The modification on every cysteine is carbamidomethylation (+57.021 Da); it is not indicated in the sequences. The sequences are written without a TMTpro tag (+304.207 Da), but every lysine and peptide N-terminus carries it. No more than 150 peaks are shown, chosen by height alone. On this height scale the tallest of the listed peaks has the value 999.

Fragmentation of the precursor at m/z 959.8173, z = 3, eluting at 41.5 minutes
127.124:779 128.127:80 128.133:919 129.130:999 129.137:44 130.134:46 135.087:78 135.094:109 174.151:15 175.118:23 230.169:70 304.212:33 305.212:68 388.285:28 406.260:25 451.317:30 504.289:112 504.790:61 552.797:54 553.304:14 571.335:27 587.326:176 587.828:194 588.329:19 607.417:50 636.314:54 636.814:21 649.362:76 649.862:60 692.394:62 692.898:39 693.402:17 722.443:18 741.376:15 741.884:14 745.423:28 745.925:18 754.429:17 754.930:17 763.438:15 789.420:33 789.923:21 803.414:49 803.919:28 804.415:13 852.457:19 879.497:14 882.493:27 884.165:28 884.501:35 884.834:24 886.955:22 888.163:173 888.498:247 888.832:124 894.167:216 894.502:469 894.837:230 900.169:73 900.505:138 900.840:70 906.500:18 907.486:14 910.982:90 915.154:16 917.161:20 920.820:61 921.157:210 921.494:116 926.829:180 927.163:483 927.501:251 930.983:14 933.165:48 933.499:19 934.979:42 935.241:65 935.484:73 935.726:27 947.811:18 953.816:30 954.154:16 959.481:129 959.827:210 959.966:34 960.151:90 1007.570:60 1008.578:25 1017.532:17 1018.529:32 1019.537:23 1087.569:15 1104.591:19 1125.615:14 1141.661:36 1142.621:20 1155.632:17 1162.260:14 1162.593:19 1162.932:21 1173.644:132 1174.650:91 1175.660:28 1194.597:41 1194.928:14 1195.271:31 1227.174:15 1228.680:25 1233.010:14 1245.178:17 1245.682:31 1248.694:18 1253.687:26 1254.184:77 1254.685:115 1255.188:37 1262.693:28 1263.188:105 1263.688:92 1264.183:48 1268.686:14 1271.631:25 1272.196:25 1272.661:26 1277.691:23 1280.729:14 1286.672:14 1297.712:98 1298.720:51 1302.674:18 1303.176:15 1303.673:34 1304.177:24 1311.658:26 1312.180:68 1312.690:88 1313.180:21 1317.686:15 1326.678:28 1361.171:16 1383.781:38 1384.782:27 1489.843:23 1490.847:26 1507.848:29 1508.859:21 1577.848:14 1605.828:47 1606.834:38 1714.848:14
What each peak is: y1 451.317, y2 607.417, y2^2 304.212, y3 722.443, y6 1007.570, y6^2 504.289, y8 1271.631, y8^2 636.314, y10^2 741.376, b1 406.260, b5 1141.661, b5^2 571.335, b9 1605.828, b9^2 803.414, y8-98 1173.644, y8-98^2 587.326, y10-98 1383.781, y10-98^2 692.394, b7-98 1297.712, b7-98^2 649.362, b9-98 1507.848, b9-98^2 754.429, b12-98^2 934.979, precursor-98^3 926.829, precursor-17^3 953.816, precursor^3 959.481, cleaved tag 305.212, reporter ion 127.124, reporter ion 128.127, reporter ion 128.133, reporter ion 129.130, reporter ion 129.137, reporter ion 130.134, y6^2 isotope 504.790, y8-98^2 isotope 587.828, y8-98^2 2nd isotope 588.329, y8^2 isotope 636.814, b7-98^2 isotope 649.862, y10-98^2 isotope 692.898, y10-98^2 2nd isotope 693.402, y10^2 isotope 741.884, b9-98^2 isotope 754.930, b9^2 isotope 803.919, b9^2 2nd isotope 804.415, precursor-98^3 isotope 927.163, precursor-98^3 2nd isotope 927.501, b12-98^2 isotope 935.484, precursor-17^3 isotope 954.154, y6 isotope 1008.578, y8-98 isotope 1174.650, y8-98 2nd isotope 1175.660, b7-98 isotope 1298.720, y10-98 isotope 1384.782, b9-98 isotope 1508.859, b9 isotope 1606.834
ID: TSSKESS[+79.9663]PIPS[+79.9663]PTSDRK isolated at M+1 (probable)
PTMs: phosphorylation on S7 and phosphorylation on S11; Formula: C98[13C]21H203N25[15N]6O45P2; Explained intensity: 55%; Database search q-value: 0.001; Measured neutral mass: 2876.430 Da (M+1 peak); Stretches of unproven order: S2-E5, S6-S7, P8-I9, P10-S11, P12-S14

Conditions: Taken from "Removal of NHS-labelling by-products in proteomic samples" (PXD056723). The study covers Homo sapiens and Bos taurus. The sample: strain: Expi293; material: cell line tryptic peptides; treatment: pooled quench conditions; extract: phosphopeptide enriched (Zr IMAC); pooled channels: Tris, hydroxylamine, methylamine quench. The peptides result from digestion with trypsin. Instrument: Orbitrap Ascend; fragmentation: HCD.